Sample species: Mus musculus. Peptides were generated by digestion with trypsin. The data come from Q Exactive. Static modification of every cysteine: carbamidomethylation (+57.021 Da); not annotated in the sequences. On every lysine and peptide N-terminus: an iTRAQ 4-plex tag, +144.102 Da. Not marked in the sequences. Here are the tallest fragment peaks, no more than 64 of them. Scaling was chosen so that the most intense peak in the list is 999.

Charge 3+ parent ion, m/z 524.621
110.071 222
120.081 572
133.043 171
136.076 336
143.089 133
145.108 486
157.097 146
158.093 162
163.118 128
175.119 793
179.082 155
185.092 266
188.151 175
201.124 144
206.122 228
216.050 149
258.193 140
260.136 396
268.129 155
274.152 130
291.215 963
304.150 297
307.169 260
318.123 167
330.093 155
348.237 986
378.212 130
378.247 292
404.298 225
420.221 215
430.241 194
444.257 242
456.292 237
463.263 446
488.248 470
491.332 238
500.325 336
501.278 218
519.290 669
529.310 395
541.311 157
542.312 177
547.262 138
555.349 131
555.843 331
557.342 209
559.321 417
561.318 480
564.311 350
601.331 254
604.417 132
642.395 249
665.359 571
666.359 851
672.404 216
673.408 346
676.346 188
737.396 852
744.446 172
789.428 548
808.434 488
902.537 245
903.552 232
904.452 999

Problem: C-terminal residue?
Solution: That is lysine (K).

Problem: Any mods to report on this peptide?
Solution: Negative.

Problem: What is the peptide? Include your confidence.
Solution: SSTVFAAVTTDGK
Match probability: 99%

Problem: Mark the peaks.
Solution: 291.215: y1+; 348.237: y2+; 463.263: y3+; 564.311: y4+; 665.359: y5+; 420.221: b3+; 519.290: b4+; 666.359: b5+; 737.396: b6+; 808.434: b7+; 501.278: b4-H2O+; 120.081: Imm-F; 145.108: intact tag

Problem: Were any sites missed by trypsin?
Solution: None present.

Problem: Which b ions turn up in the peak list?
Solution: b3, b4, b5, b6 and b7.